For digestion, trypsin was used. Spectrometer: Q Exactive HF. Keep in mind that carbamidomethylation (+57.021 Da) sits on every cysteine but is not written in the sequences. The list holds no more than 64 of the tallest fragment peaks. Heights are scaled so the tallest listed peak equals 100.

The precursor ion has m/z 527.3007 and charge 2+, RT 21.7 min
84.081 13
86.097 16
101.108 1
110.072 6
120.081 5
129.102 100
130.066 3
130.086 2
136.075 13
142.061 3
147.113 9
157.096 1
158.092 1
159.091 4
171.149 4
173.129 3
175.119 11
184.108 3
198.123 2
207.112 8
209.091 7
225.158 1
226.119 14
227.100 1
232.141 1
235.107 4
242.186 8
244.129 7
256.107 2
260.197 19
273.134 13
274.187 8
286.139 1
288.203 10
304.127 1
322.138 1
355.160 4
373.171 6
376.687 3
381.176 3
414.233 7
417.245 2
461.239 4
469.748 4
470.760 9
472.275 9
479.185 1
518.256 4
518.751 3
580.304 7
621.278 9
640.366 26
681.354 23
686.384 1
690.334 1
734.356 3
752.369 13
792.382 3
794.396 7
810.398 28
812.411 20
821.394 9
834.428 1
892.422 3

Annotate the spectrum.
84.081: immonium K-NH3; 86.097: immonium L/I; 101.108: immonium K; 129.102: y1-H2O; 130.086: y1-NH3; 147.113: y1; 225.158: b2-NH3; 242.186: b2; 260.197: y2; 381.176: internal DPAP; 414.233: b4; 470.760: y9^2; 472.275: y4; 640.366: y6; 794.396: b8; 812.411: y8

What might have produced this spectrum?
1) IKGDPAPDLK	high
Looks chimeric with: YASICQSAR/2 at m/z 528.25, with 175.119: y1; 235.107: b2; 322.138: b3; 621.278: y5; 734.356: y6; 821.394: y7